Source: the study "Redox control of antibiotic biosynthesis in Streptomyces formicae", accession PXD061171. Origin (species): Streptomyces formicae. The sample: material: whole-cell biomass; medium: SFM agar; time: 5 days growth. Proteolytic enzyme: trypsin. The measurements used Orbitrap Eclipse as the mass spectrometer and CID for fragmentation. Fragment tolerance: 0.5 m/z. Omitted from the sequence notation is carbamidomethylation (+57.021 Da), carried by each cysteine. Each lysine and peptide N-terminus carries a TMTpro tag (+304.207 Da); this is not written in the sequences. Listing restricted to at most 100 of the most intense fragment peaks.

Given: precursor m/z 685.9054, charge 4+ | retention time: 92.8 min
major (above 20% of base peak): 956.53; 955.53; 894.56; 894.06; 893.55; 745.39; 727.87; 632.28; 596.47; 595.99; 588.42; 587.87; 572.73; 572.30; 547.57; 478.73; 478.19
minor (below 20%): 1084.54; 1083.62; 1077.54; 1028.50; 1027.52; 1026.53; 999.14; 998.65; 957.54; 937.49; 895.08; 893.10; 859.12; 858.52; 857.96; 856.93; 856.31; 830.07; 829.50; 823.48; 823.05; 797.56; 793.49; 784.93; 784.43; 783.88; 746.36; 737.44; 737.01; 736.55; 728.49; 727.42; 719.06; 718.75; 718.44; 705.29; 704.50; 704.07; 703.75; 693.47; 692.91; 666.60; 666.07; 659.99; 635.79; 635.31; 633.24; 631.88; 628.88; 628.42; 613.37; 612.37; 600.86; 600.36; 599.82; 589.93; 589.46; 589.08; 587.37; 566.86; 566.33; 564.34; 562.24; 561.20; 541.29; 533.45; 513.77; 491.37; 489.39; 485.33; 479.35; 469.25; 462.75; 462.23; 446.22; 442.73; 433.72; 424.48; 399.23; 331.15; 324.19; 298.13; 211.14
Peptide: IAVPGKPLSWGAPLLADDGVR
Conf.: 99%
Lower-ranked matches: none in contention
Modified residues: only the fixed ones | Theoretical neutral mass: 2739.5933 Da | Matched intensity: 47% | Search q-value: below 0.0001 | Source protein: Secreted protein (KY5_7565, A0A291QM91) | Position in protein: 286-306 | Organism: Streptomyces formicae | Order taken from the database: I1-A2, P4-K6, P7-L8, G19-R21
Assigned peaks: {"893.55": "b12++", "955.53": "y9+", "587.87": "b6++", "588.42": "b3+", "478.19": "y9++", "956.53": "y9+ isotope", "632.28": "y6+", "745.39": "y7+", "561.20": "y5+", "736.55": "b9++", "727.42": "y7-H2O+", "1083.62": "y11+", "829.50": "b10++", "692.91": "b8++", "858.52": "y8+", "633.24": "y6+ isotope", "857.96": "b11++", "1084.54": "y11+ isotope", "783.88": "y15++", "562.24": "y5+ isotope", "513.77": "y10++", "746.36": "y7+ isotope", "1026.53": "y10+", "331.15": "y3+", "489.39": "b2+", "998.65": "b14++", "446.22": "y4+", "635.31": "y12++", "1027.52": "y10+ isotope", "937.49": "y9-H2O+"}